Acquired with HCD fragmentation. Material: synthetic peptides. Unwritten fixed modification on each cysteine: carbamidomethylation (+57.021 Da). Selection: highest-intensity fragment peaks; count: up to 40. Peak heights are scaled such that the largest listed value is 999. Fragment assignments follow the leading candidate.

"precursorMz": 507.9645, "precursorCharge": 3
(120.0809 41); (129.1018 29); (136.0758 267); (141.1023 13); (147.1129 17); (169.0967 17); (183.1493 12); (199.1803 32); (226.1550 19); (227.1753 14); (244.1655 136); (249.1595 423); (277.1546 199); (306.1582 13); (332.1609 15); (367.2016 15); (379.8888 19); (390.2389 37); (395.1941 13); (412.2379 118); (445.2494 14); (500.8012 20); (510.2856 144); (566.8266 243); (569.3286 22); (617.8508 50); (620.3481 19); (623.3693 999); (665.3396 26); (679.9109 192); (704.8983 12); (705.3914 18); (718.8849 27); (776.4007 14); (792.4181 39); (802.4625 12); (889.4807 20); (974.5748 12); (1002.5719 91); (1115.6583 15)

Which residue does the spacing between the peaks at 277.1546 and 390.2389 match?
Between the peaks lies a gap of 113.0843, matching leucine or isoleucine (L/I), for which the residue mass is 113.0841.

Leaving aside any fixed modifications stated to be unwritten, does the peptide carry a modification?
No reportable modification.

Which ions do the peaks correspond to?
y12++ (623.37), a2 (249.16), immonium Y (136.08), y11++ (566.83), b2 (277.15), y13++ (679.91), y10++ (510.29), y2 (244.17), b3 (390.24), LL-CO internal (199.18), y1-H2O (129.10), y2-H2O (226.16), y7 (705.39), y1 (147.11), AP internal (169.10), LL internal (227.18), AP-CO internal (141.10)

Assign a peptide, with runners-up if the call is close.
{"YLLLSARVYAGAPK": "99%"}

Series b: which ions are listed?
b2 and b3.

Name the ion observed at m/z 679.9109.
Ion y13++ is the peak at m/z 679.9109: the last 13 residues (LLLSARVYAGAPK), charge 2+.

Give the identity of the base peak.
Peak at m/z 623.3693, assigned y12++: the last 12 residues (LLSARVYAGAPK), charge 2+.

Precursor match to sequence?
The calculated m/z equals 507.9644; accordingly, the error equals +0.1 ppm.